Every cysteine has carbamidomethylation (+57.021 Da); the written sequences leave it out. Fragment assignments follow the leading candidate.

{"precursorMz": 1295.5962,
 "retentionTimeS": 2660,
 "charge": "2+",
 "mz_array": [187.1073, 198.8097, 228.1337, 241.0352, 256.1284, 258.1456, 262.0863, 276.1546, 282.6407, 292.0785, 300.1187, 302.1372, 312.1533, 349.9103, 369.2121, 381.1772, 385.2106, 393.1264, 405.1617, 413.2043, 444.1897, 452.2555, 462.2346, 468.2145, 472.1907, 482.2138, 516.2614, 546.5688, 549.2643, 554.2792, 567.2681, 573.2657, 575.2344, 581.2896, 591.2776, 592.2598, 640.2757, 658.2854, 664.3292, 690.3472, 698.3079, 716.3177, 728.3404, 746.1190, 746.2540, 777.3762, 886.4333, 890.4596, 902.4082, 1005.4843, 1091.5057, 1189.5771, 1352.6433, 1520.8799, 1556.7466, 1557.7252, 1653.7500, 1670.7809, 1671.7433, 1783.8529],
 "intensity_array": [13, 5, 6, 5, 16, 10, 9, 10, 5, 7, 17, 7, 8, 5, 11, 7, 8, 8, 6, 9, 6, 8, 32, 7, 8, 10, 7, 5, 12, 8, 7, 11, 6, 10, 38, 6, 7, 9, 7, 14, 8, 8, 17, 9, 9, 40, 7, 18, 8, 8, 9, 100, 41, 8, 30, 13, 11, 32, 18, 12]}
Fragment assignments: 187.1073 is b_2, 228.1337 is int IN, 256.1284 is b_3-H2O, 258.1456 is y_2-H2O, 276.1546 is y_2, 292.0785 is int CM, 300.1187 is int PSD, 369.2121 is b_4-H2O, 405.1617 is int CMI, 413.2043 is int PSDI, 462.2346 is y_3, 516.2614 is b_5, 573.2657 is y_4-H2O, 591.2776 is y_4, 658.2854 is b_6-H2O, 690.3472 is y_5, 777.3762 is y_6, 890.4596 is y_7, 902.4082 is b_8-H2O, 1005.4843 is y_8, 1189.5771 is y_10, 1352.6433 is y_11, 1556.7466 is y_13, 1653.7500 is y_14-NH3, 1670.7809 is y_14, 1783.8529 is y_15
Interpretation: SVSLT(fo)CMINGFYPSDISVEWEK (85%); alternatively something unlisted (15%)
PTMs: formylation on T5
Formula: C115H172N26O38S2
Theoretical neutral mass: 2589.1767 Da
Explained intensity: 65%
Observed mass: 2589.178 Da

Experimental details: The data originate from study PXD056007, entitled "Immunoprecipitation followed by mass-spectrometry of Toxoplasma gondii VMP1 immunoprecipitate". The sample analysed here came from Toxoplasma gondii RH. Sample details: strain: RH TIR1; material: tachyzoites grown in human foreskin fibroblasts; genotype: VMP1 auxin-inducible degron, HA-tagged; treatment: no auxin (IAA); time: 48 h post-infection; extract: anti-HA immunoprecipitate. For digestion, trypsin was used. Setup: Q Exactive HF, HCD.